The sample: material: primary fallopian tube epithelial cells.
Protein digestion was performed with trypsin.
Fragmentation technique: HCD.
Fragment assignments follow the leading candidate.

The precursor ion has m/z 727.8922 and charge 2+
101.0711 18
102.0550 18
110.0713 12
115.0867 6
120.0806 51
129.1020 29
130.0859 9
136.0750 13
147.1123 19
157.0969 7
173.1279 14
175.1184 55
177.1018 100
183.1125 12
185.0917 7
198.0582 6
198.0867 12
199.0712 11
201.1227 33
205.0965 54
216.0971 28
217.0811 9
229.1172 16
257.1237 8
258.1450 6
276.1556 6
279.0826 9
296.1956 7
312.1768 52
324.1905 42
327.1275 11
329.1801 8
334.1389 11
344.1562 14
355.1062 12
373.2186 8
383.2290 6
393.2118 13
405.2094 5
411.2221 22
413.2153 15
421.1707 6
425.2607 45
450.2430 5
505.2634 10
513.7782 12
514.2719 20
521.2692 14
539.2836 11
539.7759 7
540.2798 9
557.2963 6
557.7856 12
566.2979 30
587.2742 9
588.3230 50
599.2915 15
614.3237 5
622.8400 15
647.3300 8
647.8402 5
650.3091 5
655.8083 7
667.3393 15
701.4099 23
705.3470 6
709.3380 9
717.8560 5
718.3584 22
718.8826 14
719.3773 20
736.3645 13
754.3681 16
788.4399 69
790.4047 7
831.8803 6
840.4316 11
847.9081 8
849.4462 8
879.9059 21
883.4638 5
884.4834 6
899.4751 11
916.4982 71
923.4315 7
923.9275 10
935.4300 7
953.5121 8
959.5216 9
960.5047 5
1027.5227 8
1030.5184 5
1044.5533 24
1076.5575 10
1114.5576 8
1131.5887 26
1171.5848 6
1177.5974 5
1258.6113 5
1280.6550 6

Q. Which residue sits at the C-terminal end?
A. Arginine (R)

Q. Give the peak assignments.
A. 175.1184 y1, 312.1768 y2, 425.2607 y3, 588.3230 y4, 701.4099 y5, 788.4399 y6, 916.4982 y7, 1044.5533 y8, 1131.5887 y9, 566.2979 y9++, 622.8400 y10++, 324.1905 b3, 411.2221 b4, 539.2836 b5, 667.3393 b6, 754.3681 b7, 1030.5184 b9, 1280.6550 b11, 899.4751 y7-NH3, 450.2430 y7-NH3++, 1027.5227 y8-NH3, 513.7782 y8-H2O++, 514.2719 y8-NH3++, 1114.5576 y9-NH3, 557.2963 y9-H2O++, 557.7856 y9-NH3++, 614.3237 y10-NH3++, 393.2118 b4-H2O, 521.2692 b5-H2O, 650.3091 b6-NH3, 736.3645 b7-H2O, 849.4462 b8-H2O, 183.1125 a2, 296.1956 a3, 383.2290 a4, 718.8826 precursor-H2O++, 719.3773 precursor-NH3++, 173.1279 LS-CO internal, 198.0867 SQ-H2O internal, 201.1227 LS internal, 216.0971 SQ internal, 257.1237 QQ internal, 329.1801 LSQ internal, 344.1562 SQQ internal, 101.0711 Q immonium, 110.0713 H immonium, 136.0750 Y immonium

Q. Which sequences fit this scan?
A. (-17.03)-QVLSQQSLYLHR
Reliability: 0.99
Close rivals: none

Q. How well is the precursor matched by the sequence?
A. Error +1.4 ppm vs. calculated m/z 727.8912.

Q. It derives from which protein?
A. Tripartite motif-containing protein 16-like protein (TRIM16L, Q309B1), residues 201 to 212; number of other genes with the same peptide: 1.

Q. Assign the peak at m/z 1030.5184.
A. m/z 1030.5184: b9, the first 9 residues (QVLSQQSLY), charge 1+.

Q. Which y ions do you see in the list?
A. y1, y2, y3, y4, y5, y6, y7, y8, y9 and y10.